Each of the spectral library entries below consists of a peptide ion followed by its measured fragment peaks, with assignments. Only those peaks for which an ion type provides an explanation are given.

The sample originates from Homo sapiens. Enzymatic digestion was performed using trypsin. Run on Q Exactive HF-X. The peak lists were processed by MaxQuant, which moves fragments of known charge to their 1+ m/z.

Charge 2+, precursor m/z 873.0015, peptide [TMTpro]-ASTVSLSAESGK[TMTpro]
1745.00 | 1000 "prec",
1369.75 | 140 "y11",
1294.69 | 41 "b11",
1282.72 | 42 "y10",
1237.66 | 105 "b10",
1181.67 | 92 "y9",
1150.63 | 229 "b9",
1082.60 | 334 "y8",
1064.58 | 44 "y8-H2O",
1021.59 | 73 "b8",
1003.58 | 83 "b8-H2O",
995.57 | 147 "y7",
950.55 | 210 "b7",
932.54 | 56 "b7-H2O",
882.49 | 302 "y6",
863.99 | 47 "prec-H2O++",
863.52 | 127 "b6",
845.51 | 145 "b6-H2O",
795.45 | 186 "y5",
750.43 | 338 "b5",
732.42 | 111 "b5-H2O",
724.42 | 181 "y4",
706.41 | 51 "y4-H2O",
663.40 | 354 "b4",
645.39 | 57 "b4-H2O",
635.41 | 99 "a4",
595.37 | 367 "y3",
564.33 | 314 "b3",
546.32 | 68 "b3-H2O",
536.34 | 61 "a3",
508.34 | 230 "y2",
463.28 | 200 "b2",
451.32 | 295 "y1",
376.25 | 274 "b1",
348.26 | 132 "a1",
305.21 | 299 "intact tag"
How sure: high, 99%

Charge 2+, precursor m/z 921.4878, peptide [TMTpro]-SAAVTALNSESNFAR
1209.59 | 915 "y11",
1108.54 | 405 "y10",
1037.50 | 270 "y9",
1032.60 | 128 "b8",
919.56 | 123 "b7 M+1",
918.56 | 121 "b7",
810.37 | 201 "y7",
805.47 | 427 "b6",
787.46 | 334 "b6-H2O",
734.44 | 363 "b5",
723.34 | 128 "y6",
633.39 | 722 "b4",
605.40 | 167 "a4",
594.30 | 787 "y5",
534.32 | 968 "b3",
516.31 | 124 "b3-H2O",
507.27 | 127 "y4",
490.24 | 177 "y4-NH3",
463.28 | 531 "b2",
435.29 | 126 "a2",
393.22 | 115 "y3",
392.25 | 742 "b1",
376.20 | 128 "y3-NH3",
364.25 | 152 "a1",
305.21 | 486 "intact tag",
175.12 | 1000 "y1",
120.08 | 135 "immonium F"
How sure: high, 99%